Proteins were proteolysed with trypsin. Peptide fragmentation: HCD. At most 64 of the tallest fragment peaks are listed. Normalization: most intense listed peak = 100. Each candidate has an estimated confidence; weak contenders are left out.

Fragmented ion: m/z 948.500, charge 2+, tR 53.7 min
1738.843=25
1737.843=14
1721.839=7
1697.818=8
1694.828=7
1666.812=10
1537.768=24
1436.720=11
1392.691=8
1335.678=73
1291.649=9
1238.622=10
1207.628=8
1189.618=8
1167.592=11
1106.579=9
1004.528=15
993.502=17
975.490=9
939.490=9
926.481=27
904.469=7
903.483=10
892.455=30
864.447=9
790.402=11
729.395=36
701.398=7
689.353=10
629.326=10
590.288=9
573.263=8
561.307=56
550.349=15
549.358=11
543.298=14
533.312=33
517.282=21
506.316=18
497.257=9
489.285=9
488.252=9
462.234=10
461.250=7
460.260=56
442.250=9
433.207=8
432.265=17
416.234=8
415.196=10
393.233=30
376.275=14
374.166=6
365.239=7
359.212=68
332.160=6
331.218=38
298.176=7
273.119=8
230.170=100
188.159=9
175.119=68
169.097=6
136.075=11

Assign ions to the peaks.
175.119 [y1 +R], 462.234 [y4 +ATD], 590.288 [y5 +Q], 689.353 [y6 +V], 790.402 [y7 +T], 903.483 [y8 +L], 1004.528 [y9 +T], 1167.592 [y10 +Y], 1238.622 [y11 +A], 1335.678 [y12 +P], 1436.720 [y13 +T], 1537.768 [y14 +T], 359.212 [b1 +[TMT6plex]-E], 460.260 [b2 +T], 561.307 [b3 +T], 729.395 [b5 +PA], 892.455 [b6 +Y], 993.502 [b7 +T], 1106.579 [b8 +L], 1207.628 [b9 +T], 1721.839 [b14], 273.119 [y2-NH3], 374.166 [y3-NH3], 573.263 [y5-NH3], 442.250 [b2-H2O], 543.298 [b3-H2O], 975.490 [b7-H2O], 1189.618 [b9-H2O], 331.218 [a1], 432.265 [a2], 533.312 [a3], 701.398 [a5], 939.490 [prec-H2O 2+], 169.097 [internal-PA], 332.160 [internal-PAY], 433.207 [internal-TPAY], 136.075 [imm(Y)], 230.170 [intact tag]

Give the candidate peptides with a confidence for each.
* [TMT6plex]-ETTPAYTLTVQATDR (99%)